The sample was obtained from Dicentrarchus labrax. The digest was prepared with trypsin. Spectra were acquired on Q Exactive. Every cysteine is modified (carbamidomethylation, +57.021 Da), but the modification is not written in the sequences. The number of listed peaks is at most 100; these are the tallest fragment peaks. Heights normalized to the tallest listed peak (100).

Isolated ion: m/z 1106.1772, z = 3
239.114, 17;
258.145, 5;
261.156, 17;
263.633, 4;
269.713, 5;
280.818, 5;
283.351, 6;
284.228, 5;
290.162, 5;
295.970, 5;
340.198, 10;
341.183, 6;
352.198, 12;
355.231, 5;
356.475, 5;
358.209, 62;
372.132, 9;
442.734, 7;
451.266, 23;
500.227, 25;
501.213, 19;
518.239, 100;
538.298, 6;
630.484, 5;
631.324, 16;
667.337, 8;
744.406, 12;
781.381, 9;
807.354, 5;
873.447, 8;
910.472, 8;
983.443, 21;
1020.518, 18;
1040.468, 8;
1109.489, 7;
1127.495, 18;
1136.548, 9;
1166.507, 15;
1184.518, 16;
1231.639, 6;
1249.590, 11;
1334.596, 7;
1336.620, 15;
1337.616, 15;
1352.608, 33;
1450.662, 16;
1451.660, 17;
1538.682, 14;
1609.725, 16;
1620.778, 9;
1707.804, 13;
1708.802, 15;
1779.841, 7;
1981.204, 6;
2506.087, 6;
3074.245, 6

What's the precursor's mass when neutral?
3315.510 Da. Working: subtract the proton mass 1.00728 from the m/z, then multiply by 3.

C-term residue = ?
Lysine, written K.

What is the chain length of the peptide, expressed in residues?
31 residues long.

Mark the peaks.
239.114 b(2); 258.145 SGL internal; 261.156 y(2); 340.198 y(3)-H2O; 341.183 y(3)-NH3; 352.198 b(3); 358.209 y(3); 372.132 CPN internal; 451.266 b(4); 500.227 y(4)-H2O; 501.213 y(4)-NH3; 518.239 y(4); 538.298 b(5); 631.324 y(5); 667.337 b(6); 744.406 y(6); 781.381 b(7); 873.447 y(7); 983.443 b(9); 1020.518 y(8); 1040.468 b(10); 1109.489 b(11)-H2O; 1127.495 b(11); 1166.507 b(12)-H2O; 1184.518 b(12); 1249.590 y(10); 1334.596 b(14)-H2O; 1336.620 y(11); 1337.616 y(11) iso1; 1352.608 b(14); 1450.662 y(12); 1451.660 y(12) iso1; 1538.682 b(15); 1609.725 b(16); 1620.778 y(14); 1707.804 y(15); 1708.802 y(15) iso1

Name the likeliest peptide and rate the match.
1) HTIVSENSDGSGPAWASGLNSNDFELICPNK - 99%